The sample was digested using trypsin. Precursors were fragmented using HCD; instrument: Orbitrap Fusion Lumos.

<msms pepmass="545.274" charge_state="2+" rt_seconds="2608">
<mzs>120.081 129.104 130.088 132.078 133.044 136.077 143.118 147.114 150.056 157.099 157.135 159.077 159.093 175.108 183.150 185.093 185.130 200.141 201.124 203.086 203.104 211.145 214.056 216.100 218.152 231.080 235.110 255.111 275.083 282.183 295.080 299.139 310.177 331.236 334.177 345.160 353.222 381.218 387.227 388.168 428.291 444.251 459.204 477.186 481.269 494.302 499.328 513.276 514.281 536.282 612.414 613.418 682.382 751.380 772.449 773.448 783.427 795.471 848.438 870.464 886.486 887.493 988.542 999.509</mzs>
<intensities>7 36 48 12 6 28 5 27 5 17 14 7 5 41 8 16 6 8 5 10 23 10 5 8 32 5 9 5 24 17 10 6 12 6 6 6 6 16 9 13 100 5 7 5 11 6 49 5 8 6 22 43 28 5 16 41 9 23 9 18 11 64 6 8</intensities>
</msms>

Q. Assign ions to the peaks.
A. 147.114 = y1 | 310.177 = y2 | 381.218 = y3 | 494.302 = y4 | 682.382 = y6 | 795.471 = y7 | 295.080 = b2 | 129.104 = y1-H2O | 130.088 = y1-NH3 | 231.080 = b2-CH4SO | 477.186 = b4-H2O | 513.276 = prec-CH4SO^2+ | 136.077 = imm(Y)

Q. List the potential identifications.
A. M[Oxidation]M[Oxidation]LSTIAYK
Assignment confidence: 0.99

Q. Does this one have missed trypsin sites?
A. There are none.

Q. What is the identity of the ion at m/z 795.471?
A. For m/z 795.471, the assignment is y7: the last 7 residues (LSTIAYK), charge 1+.